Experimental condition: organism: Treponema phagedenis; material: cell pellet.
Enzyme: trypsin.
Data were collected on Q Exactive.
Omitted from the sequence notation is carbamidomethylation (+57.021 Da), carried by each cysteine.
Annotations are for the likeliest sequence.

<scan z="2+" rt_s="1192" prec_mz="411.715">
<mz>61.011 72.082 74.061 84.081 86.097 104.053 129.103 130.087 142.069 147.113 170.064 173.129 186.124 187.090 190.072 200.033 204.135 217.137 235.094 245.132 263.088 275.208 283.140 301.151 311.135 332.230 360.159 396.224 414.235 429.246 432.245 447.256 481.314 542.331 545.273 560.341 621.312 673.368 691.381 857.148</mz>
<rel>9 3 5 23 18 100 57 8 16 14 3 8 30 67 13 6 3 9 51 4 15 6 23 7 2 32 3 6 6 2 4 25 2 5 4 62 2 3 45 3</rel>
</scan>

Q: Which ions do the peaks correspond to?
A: 147.113 y1, 275.208 y2, 332.230 y3, 447.256 y4, 560.341 y5, 691.381 y6, 263.088 b2, 129.103 y1-H2O, 130.087 y1-NH3, 429.246 y4-H2O, 542.331 y5-H2O, 673.368 y6-H2O, 235.094 a2, 186.124 GK internal, 217.137 ML-CO internal, 245.132 ML internal, 301.151 DGK internal, 360.159 MLD internal, 414.235 LDGK internal, 84.081 imm(K-NH3), 86.097 imm(L/I), 104.053 imm(M)

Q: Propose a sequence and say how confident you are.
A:
1. MMLDGKK, probability 99%

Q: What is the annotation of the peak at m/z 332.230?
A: The peak at m/z 332.230 belongs to y3, i.e. the last 3 residues (GKK), charge 1+.

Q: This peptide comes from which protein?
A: Small ribosomal subunit protein uS7 (rpsG, A0A0B7GTV5, Treponema phagedenis), residues 30 to 36; it is shared, with other genes numbering 3.

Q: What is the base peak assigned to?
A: mz=104.053; ion=imm(M); description=the immonium ion of methionine